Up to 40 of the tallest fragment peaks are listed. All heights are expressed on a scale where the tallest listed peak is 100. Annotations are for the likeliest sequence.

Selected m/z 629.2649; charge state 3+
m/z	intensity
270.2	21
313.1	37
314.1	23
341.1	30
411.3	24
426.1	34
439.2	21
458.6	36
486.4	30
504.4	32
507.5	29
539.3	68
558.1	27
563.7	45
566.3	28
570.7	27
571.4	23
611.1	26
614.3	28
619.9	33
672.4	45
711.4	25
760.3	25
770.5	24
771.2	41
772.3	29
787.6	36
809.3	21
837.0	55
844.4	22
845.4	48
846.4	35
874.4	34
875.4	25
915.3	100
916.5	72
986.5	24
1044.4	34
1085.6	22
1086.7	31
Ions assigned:
ion	m/z
y4+	504.4
y6+	760.3
y9++	539.3
b8+	809.3
b11++	563.7
y5-H2O+	614.3
b5-H3PO4+	426.1
b8-H3PO4+	711.4
a4+	439.2
First choice: S[Phospho]IDAGVDASDDQQDITR
Confidence: 90%
Alternatives: nothing close
Mods: phosphorylation on S1 | Calculated monoisotopic mass: 1884.7738 Da | Cleavages seen: 3 of 16 | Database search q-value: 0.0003 | Order not fixed by the main ion series: S1-A8, S9-D11, D14-R17

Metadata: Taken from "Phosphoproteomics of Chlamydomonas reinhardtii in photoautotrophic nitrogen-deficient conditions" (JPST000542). The study asks which phosphorylation events depend on the kinase TAR1 in Chlamydomonas reinhardtii under photoautotrophic nitrogen-deficient conditions with air containing 5% CO2. Wild type, the tar1-1 mutant and a third line (C1, probably a complemented line) were sampled at 0, 0.5 and 6 h, with four replicates each, for phosphoproteomics. Experimental condition: organism: Chlamydomonas reinhardtii; material: cells; genotype: tar1-1 mutant; medium: photoautotrophic, nitrogen-deficient, air with 5% CO2. Enzyme used for proteolysis: trypsin. Spectra from LTQ Orbitrap. Fragments were measured at unit resolution, so match them within 0.5 m/z.